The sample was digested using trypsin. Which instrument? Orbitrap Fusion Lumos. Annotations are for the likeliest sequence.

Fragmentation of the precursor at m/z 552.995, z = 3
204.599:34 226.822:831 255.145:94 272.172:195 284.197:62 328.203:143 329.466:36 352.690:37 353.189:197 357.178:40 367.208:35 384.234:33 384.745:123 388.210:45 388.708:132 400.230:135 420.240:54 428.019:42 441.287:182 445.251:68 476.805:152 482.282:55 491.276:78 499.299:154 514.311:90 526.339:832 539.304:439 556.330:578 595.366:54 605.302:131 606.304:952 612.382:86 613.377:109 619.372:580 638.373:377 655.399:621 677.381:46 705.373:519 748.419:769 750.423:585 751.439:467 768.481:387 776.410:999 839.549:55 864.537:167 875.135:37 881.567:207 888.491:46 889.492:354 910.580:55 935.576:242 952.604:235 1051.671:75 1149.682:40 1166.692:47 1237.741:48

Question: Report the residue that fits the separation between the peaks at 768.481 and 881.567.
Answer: The step is 113.086; leucine or isoleucine (L/I) has residue mass 113.084 and matches it.

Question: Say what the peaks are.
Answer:
* 272.172 = y2
* 556.330 = y5
* 655.399 = y6
* 328.203 = y6 2+
* 768.481 = y7
* 384.745 = y7 2+
* 881.567 = y8
* 441.287 = y8 2+
* 952.604 = y9
* 476.805 = y9 2+
* 1051.671 = y10
* 526.339 = y10 2+
* 1166.692 = y11
* 1237.741 = y12
* 619.372 = y12 2+
* 420.240 = b1
* 491.276 = b2
* 606.304 = b3
* 705.373 = b4
* 776.410 = b5
* 889.492 = b6
* 255.145 = y2-NH3
* 482.282 = y4-NH3
* 539.304 = y5-NH3
* 638.373 = y6-NH3
* 864.537 = y8-NH3
* 935.576 = y9-NH3
* 1149.682 = y11-NH3
* 677.381 = a4
* 748.419 = a5
* 284.197 = internal-VAL
* 357.178 = internal-ADVA
* 384.234 = internal-VGAR

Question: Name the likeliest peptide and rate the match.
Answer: [TMTpro]-DADVALLVGARPR
Confidence: 99%

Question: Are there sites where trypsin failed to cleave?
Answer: Missed sites: 0.

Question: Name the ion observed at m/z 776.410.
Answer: m/z 776.410 is due to b5, that is, the first 5 residues (DADVA), charge 1+.

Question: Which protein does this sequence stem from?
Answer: Malate dehydrogenase (mdh, P61973), residues 82 to 94.